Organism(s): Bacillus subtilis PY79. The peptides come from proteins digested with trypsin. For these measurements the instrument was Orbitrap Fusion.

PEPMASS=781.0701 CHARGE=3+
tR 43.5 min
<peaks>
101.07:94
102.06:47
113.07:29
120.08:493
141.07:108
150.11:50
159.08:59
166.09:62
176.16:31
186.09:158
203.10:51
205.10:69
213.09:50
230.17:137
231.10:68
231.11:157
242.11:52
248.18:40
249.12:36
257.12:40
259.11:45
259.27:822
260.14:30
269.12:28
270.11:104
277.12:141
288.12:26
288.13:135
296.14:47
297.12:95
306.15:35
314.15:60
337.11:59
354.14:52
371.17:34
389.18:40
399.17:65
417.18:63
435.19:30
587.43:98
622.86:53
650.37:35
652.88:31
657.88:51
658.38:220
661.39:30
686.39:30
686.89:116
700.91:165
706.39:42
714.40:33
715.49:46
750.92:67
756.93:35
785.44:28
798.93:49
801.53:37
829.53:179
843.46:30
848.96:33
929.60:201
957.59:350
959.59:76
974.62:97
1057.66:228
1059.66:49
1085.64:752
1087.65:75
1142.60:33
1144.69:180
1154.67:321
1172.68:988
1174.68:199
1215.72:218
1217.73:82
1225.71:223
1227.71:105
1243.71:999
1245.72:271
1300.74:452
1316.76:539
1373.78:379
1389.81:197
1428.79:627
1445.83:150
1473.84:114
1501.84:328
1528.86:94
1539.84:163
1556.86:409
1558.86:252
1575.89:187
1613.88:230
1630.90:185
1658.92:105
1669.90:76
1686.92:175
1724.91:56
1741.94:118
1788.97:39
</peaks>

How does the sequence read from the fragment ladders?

Precursor (3+) at m/z 781.0701: neutral mass 2340.188 Da.

b-ion series, N-terminus onward, starting at 1.007 (a proton):
b1 587.43: +586.42 = K(+229.16) with the terminal +229.16
b2 715.49: +128.06 = Q
b3 829.53: +114.04 = N
b4 957.59: +128.06 = Q
b5 1085.64: +128.05 = Q
b6 1172.68: +87.04 = S
b7 1243.71: +71.03 = A
b8 1300.74: +57.03 = G
b9 1428.79: +128.05 = Q
b10 1556.86: +128.07 = Q
b11 1613.88: +57.02 = G
b12 1741.94: +128.06 = Q
Going from the last b ion to the whole peptide (MH+ minus water): 581.25 = an unread stretch

Reading, N- to C-terminus: [+229.1629]-K[+229.1629]QNQQSAGQQGQ{581.25} (unresolved stretches are given as masses).

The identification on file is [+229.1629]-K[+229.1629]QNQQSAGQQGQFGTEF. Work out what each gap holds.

581.25: FGTEF, 581.249 by calculation
Its calculated mass is 2340.186 Da, and the precursor gives 2340.188.

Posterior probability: 99%
Explained peaks: 101.07 [imm(Q)], 102.06 [imm(E)], 120.08 [imm(F)], 141.07 [internal SA-H2O], 159.08 [internal SA], 166.09 [y1], 186.09 [internal GQ], 203.10 [internal TE-CO], 205.10 [internal FG], 213.09 [internal TE-H2O], 230.17 [tag ion], 231.10 [internal TE], 257.12 [internal QQ], 270.11 [internal GTE-H2O], 277.12 [y2-H2O], 288.12 [internal GTE], 288.13 [internal FGT-H2O], 306.15 [internal FGT], 314.15 [internal GQQ], 371.17 [internal QNQ], 435.19 [y4-H2O], 587.43 [b1], 706.39 [b9-NH3²⁺], 715.49 [b2], 798.93 [b11-NH3²⁺], 801.53 [a3], 829.53 [b3], 929.60 [a4], 957.59 [b4], 1057.66 [a5], 1085.64 [b5], 1144.69 [a6], 1154.67 [b6-H2O], 1172.68 [b6], 1215.72 [a7], 1225.71 [b7-H2O], 1243.71 [b7], 1300.74 [b8], 1428.79 [b9], 1528.86 [a10], 1539.84 [b10-NH3], 1556.86 [b10], 1613.88 [b11], 1724.91 [b12-NH3], 1741.94 [b12]